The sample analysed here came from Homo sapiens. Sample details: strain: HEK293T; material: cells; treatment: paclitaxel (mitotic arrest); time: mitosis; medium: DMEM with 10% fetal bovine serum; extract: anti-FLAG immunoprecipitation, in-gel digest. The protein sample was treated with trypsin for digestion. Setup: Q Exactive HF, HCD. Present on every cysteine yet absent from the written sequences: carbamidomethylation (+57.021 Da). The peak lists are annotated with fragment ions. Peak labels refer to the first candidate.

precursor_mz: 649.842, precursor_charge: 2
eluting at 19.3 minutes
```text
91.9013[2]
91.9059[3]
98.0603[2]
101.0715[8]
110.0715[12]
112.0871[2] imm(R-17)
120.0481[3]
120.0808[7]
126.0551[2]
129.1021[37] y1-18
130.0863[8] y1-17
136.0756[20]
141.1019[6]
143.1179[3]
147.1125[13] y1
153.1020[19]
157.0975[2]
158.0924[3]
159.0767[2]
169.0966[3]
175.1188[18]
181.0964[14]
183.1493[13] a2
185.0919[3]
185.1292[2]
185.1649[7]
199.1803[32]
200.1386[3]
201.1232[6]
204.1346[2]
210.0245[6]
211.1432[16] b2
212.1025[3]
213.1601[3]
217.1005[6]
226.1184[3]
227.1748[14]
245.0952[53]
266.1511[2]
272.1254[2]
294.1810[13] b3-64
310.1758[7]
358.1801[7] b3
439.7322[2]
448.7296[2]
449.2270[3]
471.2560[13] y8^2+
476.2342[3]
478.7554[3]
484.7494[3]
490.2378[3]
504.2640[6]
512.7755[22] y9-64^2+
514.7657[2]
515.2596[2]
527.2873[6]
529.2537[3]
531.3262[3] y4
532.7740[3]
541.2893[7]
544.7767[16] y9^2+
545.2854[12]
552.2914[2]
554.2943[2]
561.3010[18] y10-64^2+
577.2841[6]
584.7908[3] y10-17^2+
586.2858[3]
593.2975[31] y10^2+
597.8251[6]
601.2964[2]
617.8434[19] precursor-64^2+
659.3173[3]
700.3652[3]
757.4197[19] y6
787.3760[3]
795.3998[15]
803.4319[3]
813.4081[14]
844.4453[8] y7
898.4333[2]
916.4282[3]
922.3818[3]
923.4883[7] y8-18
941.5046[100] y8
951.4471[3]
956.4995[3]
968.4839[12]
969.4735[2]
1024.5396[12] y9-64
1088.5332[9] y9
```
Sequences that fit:
- LPM(+15.99)PSPERLDK	99%
Modified residues: oxidation on M3; Formula: C56H95N15O18S; Calculated mass: 1297.6700 Da; Intensity explained: 47%; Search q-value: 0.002; Protein: Large ribosomal subunit protein uL29m (MRPL47, Q9HD33); Protein positions: 124-134; Species: Homo sapiens; Neutral mass: 1297.669 Da; Order not shown by the fragments: P6-E7, R8-D10